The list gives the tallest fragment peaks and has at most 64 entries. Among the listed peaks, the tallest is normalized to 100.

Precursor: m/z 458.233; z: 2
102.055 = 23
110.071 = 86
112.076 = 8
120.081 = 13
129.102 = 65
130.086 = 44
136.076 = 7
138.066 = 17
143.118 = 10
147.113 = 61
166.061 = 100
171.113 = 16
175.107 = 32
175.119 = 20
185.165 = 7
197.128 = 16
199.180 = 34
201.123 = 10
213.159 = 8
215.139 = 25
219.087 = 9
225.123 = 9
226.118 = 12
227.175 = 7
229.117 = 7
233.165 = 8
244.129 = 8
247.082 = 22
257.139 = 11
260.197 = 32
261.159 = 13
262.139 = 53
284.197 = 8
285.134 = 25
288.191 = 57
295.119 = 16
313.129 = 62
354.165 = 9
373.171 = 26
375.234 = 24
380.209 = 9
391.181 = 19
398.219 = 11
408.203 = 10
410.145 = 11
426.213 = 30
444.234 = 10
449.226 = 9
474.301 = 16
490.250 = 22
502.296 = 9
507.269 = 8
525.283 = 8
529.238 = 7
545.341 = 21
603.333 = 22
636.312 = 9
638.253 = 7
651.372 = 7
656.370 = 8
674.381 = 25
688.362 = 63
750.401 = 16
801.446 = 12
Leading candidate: [Formyl]-HFLVEDK
Est. probability: 90%
Elemental formula: C42H62N10O13
Intensity explained: 59%
Backbone bonds with an ion: 6 of 6
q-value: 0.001
Organism: Homo sapiens
Measured neutral mass: 914.451 Da
Residues whose order the peaks leave open: none
Matched peaks: 147.113 [y1], 262.139 [y2], 391.181 [y3], 490.250 [y4], 603.333 [y5], 750.401 [y6], 166.061 [b1], 313.129 [b2], 426.213 [b3], 525.283 [b4], 129.102 [y1-H2O], 130.086 [y1-NH3], 244.129 [y2-H2O], 373.171 [y3-H2O], 295.119 [b2-H2O], 408.203 [b3-H2O], 507.269 [b4-H2O], 636.312 [b5-H2O], 138.066 [a1], 285.134 [a2], 398.219 [a3], 449.226 [precursor-H2O++], 185.165 [int. LV-CO], 201.123 [int. VE-CO], 213.159 [int. LV], 229.117 [int. VE], 233.165 [int. FL-CO], 261.159 [int. FL], 102.055 [immonium E], 110.071 [immonium H], 120.081 [immonium F]

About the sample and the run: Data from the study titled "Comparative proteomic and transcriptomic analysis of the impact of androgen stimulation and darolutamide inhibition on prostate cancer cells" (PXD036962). The sample originates from Homo sapiens. Sample conditions: strain: VCaP; material: prostate cancer cell line. The digesting enzyme was trypsin. Acquisition details: instrument Q Exactive Plus, fragmentation HCD.